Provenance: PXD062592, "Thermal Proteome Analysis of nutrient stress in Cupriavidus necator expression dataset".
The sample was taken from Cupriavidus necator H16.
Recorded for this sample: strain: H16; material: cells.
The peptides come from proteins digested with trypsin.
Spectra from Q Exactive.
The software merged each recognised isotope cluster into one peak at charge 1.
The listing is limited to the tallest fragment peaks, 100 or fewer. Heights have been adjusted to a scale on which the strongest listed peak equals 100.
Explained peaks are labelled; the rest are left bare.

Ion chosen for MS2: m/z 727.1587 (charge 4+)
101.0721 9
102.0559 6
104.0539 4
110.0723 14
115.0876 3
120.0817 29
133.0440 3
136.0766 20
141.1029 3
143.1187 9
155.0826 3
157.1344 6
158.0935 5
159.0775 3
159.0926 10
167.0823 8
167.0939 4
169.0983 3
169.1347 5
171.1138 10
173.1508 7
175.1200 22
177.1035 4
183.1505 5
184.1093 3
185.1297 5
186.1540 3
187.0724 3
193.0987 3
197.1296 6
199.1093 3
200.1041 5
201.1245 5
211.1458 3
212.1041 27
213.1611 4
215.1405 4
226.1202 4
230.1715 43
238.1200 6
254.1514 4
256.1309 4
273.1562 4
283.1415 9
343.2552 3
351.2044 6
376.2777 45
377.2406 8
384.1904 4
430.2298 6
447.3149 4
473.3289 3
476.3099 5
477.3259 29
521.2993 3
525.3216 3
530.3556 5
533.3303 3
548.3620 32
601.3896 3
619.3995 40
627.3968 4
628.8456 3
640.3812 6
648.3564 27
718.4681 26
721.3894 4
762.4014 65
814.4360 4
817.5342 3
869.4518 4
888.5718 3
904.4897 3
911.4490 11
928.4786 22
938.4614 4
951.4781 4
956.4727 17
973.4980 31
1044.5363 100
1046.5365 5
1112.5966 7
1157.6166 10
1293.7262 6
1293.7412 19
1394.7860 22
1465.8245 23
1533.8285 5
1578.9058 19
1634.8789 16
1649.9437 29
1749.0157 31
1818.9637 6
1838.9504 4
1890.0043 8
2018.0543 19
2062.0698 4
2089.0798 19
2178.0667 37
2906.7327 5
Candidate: unknown
Neutral mass: 2904.606 Da